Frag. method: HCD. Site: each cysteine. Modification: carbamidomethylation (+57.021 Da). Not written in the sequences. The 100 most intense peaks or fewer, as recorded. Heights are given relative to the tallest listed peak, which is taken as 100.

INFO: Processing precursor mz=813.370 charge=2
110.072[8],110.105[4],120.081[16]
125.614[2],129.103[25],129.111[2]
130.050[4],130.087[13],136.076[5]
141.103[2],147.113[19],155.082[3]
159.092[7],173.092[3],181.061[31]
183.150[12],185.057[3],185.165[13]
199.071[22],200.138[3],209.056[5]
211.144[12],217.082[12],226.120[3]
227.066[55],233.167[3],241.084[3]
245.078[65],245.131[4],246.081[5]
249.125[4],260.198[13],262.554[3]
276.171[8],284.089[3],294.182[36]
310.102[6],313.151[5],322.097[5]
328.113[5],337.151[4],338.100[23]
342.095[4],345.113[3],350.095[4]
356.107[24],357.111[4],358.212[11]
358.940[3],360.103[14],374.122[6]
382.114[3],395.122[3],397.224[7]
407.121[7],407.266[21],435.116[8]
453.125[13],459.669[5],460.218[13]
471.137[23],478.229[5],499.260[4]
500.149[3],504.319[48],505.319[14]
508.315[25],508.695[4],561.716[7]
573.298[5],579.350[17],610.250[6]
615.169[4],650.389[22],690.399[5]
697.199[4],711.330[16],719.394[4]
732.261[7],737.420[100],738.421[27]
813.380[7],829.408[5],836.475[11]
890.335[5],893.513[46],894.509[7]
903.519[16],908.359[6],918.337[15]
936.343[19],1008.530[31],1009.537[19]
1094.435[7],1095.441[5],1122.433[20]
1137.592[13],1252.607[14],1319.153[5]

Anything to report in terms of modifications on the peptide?
No reportable modification.

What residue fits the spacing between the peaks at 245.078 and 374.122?
The residue mass of glutamate (E) is 129.043, which matches the gap of 129.044.

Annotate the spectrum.
F immonium (120.081) | y1-18 (129.103) | y1-17 (130.087) | y1 (147.113) | int. AT-18 (155.082) | int. AT (173.092) | a2 (217.082) | b2-18 (227.066) | b2 (245.078) | b2 isotope (246.081) | int. TF (249.125) | y2 (260.198) | int. DED-18 (342.095) | b3-18 (356.107) | b3-18 isotope (357.111) | int. DED (360.103) | b3 (374.122) | y3 (407.266) | b4-18 (471.137) | y4 (508.315) | y5 (579.350) | y6 (650.389) | y7 (737.420) | y7 isotope (738.421) | y9 (893.513) | y10 (1008.530) | y10 isotope (1009.537) | y11 (1137.592) | y12 (1252.607)

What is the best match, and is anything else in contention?
EDEDEDGVSAATFLK
How sure: 90%

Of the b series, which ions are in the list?
b2 and b3.